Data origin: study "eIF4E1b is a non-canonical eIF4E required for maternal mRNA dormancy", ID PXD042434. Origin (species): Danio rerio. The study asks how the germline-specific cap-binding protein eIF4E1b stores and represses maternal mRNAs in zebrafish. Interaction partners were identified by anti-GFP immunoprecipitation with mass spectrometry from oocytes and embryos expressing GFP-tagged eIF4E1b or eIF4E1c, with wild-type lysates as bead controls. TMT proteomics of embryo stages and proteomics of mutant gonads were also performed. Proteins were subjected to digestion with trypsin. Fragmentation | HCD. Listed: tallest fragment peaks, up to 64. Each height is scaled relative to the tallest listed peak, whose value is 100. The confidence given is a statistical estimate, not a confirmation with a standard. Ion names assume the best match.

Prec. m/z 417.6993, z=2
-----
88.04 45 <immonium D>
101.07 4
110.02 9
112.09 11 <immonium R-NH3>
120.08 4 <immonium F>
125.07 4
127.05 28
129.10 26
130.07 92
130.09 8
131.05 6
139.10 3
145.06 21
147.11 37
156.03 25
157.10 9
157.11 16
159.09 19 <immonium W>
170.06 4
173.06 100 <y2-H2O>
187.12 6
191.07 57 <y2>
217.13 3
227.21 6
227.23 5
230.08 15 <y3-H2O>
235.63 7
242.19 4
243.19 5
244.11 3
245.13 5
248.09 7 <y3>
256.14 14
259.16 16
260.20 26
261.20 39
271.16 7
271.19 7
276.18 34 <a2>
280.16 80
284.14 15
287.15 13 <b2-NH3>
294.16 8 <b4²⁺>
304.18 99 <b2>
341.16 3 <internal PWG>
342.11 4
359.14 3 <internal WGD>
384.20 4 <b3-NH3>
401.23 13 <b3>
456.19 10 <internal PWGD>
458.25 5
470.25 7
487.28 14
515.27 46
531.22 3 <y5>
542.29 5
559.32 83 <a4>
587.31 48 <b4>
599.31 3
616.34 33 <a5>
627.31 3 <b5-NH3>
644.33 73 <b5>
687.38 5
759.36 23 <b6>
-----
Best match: RFPWGDG (highly likely, 95%)
Bond coverage: 5 of 6
Source protein: Cytochrome c oxidase subunit 6A1, mitochondrial isoform X1 (cox6a1, A0AC58G6A6)
Position in protein: 132-138
Peptide ends: one end was not made by the enzyme
Order not shown by the fragments: R1-F2